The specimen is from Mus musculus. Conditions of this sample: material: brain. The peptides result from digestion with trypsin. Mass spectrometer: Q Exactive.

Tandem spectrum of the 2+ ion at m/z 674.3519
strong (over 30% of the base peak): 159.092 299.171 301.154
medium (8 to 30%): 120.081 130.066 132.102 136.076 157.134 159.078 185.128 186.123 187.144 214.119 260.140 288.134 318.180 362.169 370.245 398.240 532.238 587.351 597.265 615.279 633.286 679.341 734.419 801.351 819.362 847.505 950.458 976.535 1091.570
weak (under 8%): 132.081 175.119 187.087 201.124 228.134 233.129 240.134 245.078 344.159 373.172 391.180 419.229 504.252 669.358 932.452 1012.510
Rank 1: ALNVPSSPYTWL
Confidence in the match: 0.99
Next best: none close
Modifications: none
Precursor mass error: +1.6 ppm
Intensity explained: 66%
Bonds covered: 7 of 11
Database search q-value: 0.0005
Cleavage: one end was not made by the enzyme
Fragment ions:
mz,ion
132.102,y1+
136.076,Y immonium
157.134,a2+
159.092,W immonium
185.128,b2+
186.123,internal NV-CO
214.119,internal NV
228.134,internal LN
260.140,internal TW-CO
288.134,internal TW
299.171,b3+
318.180,y2+
344.159,internal PYT-H2O
362.169,internal PYT
370.245,a4+
398.240,b4+
419.229,y3+
532.238,internal PSSPY
633.286,internal PSSPYT
669.358,b7+
679.341,y5+
932.452,y8-H2O+
950.458,y8+
1012.510,b10-H2O+